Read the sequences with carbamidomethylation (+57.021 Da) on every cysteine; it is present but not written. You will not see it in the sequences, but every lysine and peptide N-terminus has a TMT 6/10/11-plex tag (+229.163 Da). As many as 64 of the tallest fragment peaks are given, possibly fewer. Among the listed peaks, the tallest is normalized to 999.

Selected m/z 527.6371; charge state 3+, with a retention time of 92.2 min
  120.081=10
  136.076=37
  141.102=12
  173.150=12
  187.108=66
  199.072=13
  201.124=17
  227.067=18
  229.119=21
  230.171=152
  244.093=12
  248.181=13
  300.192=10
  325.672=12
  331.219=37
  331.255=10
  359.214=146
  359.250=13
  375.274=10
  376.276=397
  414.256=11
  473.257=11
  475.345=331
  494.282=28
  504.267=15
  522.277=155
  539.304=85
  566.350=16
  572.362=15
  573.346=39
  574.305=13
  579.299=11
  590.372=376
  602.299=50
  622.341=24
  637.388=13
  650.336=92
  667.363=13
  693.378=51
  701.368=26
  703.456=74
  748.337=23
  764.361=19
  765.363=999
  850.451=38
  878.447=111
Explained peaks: 376.276 -> y1 +K, 475.345 -> y2 +V, 590.372 -> y3 +N[+0.9840], 703.456 -> y4 +L, 359.214 -> b1 +E, 522.277 -> b2 +Y, 650.336 -> b3 +Q, 765.363 -> b4 +D, 878.447 -> b5 +L, 359.250 -> y1-NH3, 572.362 -> y3-H2O, 573.346 -> y3-NH3, 504.267 -> b2-H2O, 748.337 -> b4-NH3, 331.219 -> a1, 494.282 -> a2, 622.341 -> a3, 850.451 -> a5, 201.124 -> internal DL-CO, 229.119 -> internal DL, 244.093 -> internal QD, 136.076 -> imm. Y, 230.171 -> cleaved tag
Sequences that fit:
1. EYQDLLN[+0.9840]VK 99%
Modified residues: deamidation on N7; Molecular formula: C66[13C]8H119N13[15N]2O22; Error: +2.0 ppm; Bonds covered: 8 of 8; Precursor neutral mass: 1579.889 Da

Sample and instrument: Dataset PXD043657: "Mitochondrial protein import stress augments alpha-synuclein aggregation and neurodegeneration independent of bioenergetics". The biological source of the sample is Mus musculus. Recorded for this sample: material: spinal cord, Triton X-100 insoluble fraction; extract: 0.5% Triton X-100 insoluble fraction. Proteolysis was carried out with trypsin. Measured on Orbitrap Fusion Lumos.